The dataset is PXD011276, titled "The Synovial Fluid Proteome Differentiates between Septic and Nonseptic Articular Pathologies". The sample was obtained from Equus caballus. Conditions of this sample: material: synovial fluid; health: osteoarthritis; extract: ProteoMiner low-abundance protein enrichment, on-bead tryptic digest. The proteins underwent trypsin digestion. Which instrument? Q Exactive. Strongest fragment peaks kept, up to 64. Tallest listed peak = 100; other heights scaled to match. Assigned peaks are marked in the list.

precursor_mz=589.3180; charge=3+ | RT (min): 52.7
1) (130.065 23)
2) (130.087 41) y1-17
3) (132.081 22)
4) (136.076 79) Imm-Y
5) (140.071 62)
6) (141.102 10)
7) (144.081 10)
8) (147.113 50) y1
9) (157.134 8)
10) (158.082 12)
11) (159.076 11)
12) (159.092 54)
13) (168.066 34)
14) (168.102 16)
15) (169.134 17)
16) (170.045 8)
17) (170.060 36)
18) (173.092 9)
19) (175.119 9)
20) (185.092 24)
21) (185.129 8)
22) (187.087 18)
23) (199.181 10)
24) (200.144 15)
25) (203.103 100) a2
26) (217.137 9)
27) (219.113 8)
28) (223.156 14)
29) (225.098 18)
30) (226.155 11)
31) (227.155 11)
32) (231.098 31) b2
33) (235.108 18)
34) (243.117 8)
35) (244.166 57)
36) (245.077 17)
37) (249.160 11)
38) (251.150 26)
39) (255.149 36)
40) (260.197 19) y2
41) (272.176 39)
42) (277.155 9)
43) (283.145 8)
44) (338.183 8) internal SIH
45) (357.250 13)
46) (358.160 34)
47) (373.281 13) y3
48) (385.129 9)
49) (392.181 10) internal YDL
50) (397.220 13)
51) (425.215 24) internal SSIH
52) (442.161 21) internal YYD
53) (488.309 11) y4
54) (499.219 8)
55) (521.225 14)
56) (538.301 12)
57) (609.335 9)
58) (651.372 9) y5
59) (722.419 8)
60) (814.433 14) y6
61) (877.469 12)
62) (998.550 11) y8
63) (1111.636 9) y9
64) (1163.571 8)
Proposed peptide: TESSIHLALYYDLIK
Reliability: 99%
Alternative assignments: -
Modifications: none
Calculated mass: 1764.9298 Da
Bond coverage: 9 of 14
Measured neutral mass: 1764.932 Da
Residues the ladder does not order: T1-E2, S3-H6, A8-L9